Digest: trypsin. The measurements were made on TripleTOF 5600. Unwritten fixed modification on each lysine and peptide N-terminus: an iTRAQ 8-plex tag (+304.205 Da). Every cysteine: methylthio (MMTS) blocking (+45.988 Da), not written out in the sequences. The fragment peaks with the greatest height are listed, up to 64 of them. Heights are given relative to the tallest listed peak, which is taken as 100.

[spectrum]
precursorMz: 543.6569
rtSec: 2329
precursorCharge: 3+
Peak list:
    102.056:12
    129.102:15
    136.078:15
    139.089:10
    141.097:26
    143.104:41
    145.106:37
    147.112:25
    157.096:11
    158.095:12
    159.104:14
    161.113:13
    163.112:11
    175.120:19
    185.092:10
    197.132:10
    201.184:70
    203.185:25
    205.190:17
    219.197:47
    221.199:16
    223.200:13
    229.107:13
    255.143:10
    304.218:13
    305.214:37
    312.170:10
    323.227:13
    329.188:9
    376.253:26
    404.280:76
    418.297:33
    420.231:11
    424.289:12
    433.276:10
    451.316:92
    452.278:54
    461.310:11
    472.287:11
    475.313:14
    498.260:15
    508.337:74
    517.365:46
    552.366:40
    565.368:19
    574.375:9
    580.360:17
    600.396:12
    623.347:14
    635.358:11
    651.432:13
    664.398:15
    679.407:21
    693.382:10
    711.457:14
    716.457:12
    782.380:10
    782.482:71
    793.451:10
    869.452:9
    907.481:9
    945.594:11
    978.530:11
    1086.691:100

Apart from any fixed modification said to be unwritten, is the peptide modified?
The answer is no.

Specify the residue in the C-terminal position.
The residue is lysine (K).

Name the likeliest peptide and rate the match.
1) FINNNAVTK: almost certain

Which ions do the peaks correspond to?
| m/z | ion |
|---|---|
| 305.214 | whole tag |
| 424.289 | a1 |
| 451.316 | y1 |
| 452.278 | b1 |
| 552.366 | y2 |
| 565.368 | b2 |
| 651.432 | y3 |
| 679.407 | b3 |
| 793.451 | b4 |
| 907.481 | b5 |
| 978.530 | b6 |

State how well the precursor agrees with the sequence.
The theoretical value, m/z 543.6575, yields a relative error of -1.1 ppm.

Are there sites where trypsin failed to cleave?
Zero missed sites.

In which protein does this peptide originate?
Cullin-1 (CUL1, Q13616), residues 402 to 410.

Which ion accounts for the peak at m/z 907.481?
mz=907.481; ion=b5; description=the first 5 residues (FINNN), charge 1+